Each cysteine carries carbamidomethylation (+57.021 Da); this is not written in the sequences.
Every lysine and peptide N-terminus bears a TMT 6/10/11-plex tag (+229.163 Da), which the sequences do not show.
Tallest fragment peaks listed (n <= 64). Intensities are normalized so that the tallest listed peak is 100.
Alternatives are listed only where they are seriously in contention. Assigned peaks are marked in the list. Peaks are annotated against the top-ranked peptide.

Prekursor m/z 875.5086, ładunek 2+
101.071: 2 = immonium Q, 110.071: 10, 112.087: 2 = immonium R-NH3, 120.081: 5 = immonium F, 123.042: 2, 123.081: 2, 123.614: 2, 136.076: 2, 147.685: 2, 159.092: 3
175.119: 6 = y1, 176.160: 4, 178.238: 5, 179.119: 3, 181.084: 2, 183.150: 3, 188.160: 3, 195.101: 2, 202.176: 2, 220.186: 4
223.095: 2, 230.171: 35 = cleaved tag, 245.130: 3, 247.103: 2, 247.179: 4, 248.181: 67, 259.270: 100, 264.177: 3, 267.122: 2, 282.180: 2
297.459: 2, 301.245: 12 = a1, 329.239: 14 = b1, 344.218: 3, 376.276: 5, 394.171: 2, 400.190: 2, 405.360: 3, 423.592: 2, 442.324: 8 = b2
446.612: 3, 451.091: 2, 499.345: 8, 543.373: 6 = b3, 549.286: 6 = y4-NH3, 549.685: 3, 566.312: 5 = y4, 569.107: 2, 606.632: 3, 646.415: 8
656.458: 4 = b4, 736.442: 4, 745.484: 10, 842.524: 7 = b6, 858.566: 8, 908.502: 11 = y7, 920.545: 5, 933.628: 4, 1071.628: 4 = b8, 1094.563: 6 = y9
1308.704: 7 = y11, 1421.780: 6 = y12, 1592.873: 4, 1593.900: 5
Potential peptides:
1. VLTIADQTLPFFR | confident, 99%
Modified residues: only the fixed ones | Calculated monoisotopic mass: 1749.0028 Da | Mass error: -0.1 ppm | Backbone bonds with an ion: 8 of 12 | Protein's organism: Bacillus subtilis | Observed mass: 1749.003 Da | Residues whose order the peaks leave open: A5-D6, Q7-T8, P10-F12

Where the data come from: This sample is of Bacillus subtilis PY79 origin. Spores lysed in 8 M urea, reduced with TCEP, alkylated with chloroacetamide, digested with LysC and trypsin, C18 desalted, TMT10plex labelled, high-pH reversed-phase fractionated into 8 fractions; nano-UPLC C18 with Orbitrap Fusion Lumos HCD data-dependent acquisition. The sample was digested using trypsin.